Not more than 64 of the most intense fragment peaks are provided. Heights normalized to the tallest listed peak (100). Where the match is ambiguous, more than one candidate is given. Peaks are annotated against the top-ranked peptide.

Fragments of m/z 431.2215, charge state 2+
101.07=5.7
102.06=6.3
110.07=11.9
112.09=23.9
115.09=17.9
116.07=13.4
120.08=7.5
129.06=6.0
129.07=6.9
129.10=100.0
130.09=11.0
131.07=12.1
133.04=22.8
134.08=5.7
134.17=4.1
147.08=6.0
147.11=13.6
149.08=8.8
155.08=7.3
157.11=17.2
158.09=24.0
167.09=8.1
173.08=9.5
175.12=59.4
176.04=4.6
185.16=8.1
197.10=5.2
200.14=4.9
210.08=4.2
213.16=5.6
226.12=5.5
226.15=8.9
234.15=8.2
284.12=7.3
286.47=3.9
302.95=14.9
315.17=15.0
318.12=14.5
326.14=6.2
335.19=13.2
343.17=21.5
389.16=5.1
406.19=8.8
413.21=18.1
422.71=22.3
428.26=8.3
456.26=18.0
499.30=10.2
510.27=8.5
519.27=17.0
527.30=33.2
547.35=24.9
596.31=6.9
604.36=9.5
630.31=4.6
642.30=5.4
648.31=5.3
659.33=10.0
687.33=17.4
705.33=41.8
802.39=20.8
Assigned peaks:
175.12	y1 +R
406.19	y3 +AC[Carbamidomethyl]
519.27	y4 +I
648.31	y5 +E
705.33	y6 +G
343.17	b3 +RGE
456.26	b4 +I
527.30	b5 +A
687.33	b6 +C[Carbamidomethyl]
157.11	y1-H2O
158.09	y1-NH3
318.12	y2-NH3
389.16	y3-NH3
630.31	y5-H2O
197.10	b2-NH3
326.14	b3-NH3
510.27	b5-NH3
428.26	a4
499.30	a5
659.33	a6
422.71	prec-NH3++
102.06	imm(E)
112.09	imm(R-NH3)
133.04	imm(C(cam))
Best candidate: RGEIAC[Carbamidomethyl]R 99%
Precursor error: -0.3 ppm; Cleavages seen: 6 of 6; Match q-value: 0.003; Neutral mass: 860.428 Da

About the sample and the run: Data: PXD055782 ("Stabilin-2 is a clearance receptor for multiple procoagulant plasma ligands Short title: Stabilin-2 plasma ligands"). Source organism: Homo sapiens. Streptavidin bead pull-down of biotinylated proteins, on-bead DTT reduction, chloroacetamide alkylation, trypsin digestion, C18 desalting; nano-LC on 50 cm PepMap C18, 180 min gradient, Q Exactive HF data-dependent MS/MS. Sample details: material: cultured cells incubated with human plasma; treatment: human plasma and biotin (TurboID proximity labeling); extract: streptavidin pull-down of biotinylated proteins. Proteins were subjected to digestion with trypsin. These are HCD spectra.